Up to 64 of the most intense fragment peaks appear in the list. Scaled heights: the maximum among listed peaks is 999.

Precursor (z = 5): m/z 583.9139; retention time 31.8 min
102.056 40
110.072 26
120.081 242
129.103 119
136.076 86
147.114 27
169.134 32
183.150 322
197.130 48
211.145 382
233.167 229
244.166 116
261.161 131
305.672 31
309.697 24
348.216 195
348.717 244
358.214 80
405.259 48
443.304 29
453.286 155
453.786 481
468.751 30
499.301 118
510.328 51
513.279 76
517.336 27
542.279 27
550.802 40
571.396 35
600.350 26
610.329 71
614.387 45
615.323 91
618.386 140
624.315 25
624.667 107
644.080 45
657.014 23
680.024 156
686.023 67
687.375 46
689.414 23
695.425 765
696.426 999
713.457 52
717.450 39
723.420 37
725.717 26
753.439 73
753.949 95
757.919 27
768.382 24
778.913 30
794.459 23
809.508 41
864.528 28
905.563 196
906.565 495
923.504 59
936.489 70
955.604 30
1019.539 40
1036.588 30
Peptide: RVDKVNAGENYIGDVKDIELGDLVQR
How sure: 0.60
Not ruled out: none
Precursor neutral mass: 2914.533 Da
Assigned peaks: y6 = 687.375, y14^2 = 778.913, b4 = 499.301, b10^2 = 542.279, y9-17^2 = 513.279, imm(E) = 102.056, imm(Y) = 136.076

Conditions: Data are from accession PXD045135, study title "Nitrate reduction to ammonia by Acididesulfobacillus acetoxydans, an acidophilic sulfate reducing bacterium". Sample: Acididesulfobacillus acetoxydans. Sample details: strain: DSM 29876; material: cells; medium: anoxic basal medium with glycerol and yeast extract; time: mid-exponential phase; treatment: sulfate as electron acceptor (20 mM sulfate). Proteolysis was carried out with trypsin. Mass spectrometer Orbitrap Exploris 480, fragmentation HCD.